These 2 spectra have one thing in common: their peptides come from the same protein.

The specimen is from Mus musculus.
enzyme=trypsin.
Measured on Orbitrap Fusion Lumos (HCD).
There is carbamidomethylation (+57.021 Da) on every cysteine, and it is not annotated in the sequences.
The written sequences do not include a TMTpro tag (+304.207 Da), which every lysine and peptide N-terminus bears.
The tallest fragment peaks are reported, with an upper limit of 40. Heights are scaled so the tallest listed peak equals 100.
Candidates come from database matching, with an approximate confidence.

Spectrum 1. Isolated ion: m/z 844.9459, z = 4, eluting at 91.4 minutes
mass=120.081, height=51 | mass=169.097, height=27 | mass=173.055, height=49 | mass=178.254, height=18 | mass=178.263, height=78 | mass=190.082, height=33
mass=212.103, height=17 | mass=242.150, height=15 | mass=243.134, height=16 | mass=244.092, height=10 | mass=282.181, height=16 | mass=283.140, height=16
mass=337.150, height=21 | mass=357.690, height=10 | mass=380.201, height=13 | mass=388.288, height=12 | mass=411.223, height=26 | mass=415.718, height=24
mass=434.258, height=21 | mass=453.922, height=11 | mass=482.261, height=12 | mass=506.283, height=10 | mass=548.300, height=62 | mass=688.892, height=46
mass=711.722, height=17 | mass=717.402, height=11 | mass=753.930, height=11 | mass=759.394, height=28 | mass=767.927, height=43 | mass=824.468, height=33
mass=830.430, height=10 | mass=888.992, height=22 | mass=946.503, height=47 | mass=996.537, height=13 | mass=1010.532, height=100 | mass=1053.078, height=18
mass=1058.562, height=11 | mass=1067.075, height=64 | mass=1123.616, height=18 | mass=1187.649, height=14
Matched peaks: 190.082 = y2 +GN; 337.150 = y3 +F; 434.258 = b1 +E; 548.300 = b2 +N; 759.394 = b4 +PN; 830.430 = b5 +A; 688.892 = b7++ +NK; 717.402 = b8++ +G; 767.927 = b9++ +T; 824.468 = b10++ +L; 888.992 = b11++ +E; 946.503 = b12++ +D; 1010.532 = b13++ +Q; 1067.075 = b14++ +I; 1123.616 = b15++ +I; 1187.649 = b16++ +Q; 173.055 = y2-NH3; 1058.562 = b14-NH3++; 169.097 = int(PA); 212.103 = int(NP); 242.150 = int(QI); 243.134 = int(LE); 244.092 = int(DQ); 282.181 = int(PAL); 283.140 = int(PNA); 411.223 = int(PALE); 482.261 = int(PALEA); 120.081 = imm F
ID: ENPNANKGTLEDQIIQANPALEAFGN
Certainty: very strong, 99%
Not ruled out: none in contention

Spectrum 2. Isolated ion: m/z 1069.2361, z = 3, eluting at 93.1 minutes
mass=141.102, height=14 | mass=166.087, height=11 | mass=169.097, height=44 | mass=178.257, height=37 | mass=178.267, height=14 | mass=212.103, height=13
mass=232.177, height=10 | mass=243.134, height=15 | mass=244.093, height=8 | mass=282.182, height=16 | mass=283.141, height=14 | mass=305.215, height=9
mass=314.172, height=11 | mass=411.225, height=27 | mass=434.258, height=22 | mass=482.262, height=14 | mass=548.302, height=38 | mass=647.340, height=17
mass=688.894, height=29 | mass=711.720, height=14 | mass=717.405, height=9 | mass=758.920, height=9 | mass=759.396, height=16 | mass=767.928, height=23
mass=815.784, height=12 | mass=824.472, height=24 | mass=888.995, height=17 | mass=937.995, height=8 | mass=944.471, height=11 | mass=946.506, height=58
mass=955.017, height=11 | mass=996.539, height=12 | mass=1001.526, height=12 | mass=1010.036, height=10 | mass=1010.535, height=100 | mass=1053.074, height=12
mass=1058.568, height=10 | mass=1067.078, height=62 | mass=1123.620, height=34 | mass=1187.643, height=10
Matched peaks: 166.087 = y1 +F; 647.340 = y6; 434.258 = b1 +E; 548.302 = b2 +N; 759.396 = b4 +PN; 944.471 = b6 +AN; 688.894 = b7++ +K; 717.405 = b8++ +G; 767.928 = b9++ +T; 824.472 = b10++ +L; 888.995 = b11++ +E; 946.506 = b12++ +D; 1010.535 = b13++ +Q; 1067.078 = b14++ +I; 1123.620 = b15++ +I; 1187.643 = b16++ +Q; 758.920 = b9-H2O++; 937.995 = b12-NH3++; 1001.526 = b13-H2O++; 1058.568 = b14-NH3++; 141.102 = int(PA-CO); 169.097 = int(PA); 212.103 = int(NP); 243.134 = int(LE); 244.093 = int(DQ); 282.182 = int(PAL); 283.141 = int(PNA); 314.172 = int(ALE); 411.225 = int(PALE); 482.262 = int(PALEA); 305.215 = tag ion
ID: ENPNANKGTLEDQIIQANPALEAF
Certainty: very strong, 99%
Not ruled out: none in contention

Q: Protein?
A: Myosin-6 (Myh6, Q02566).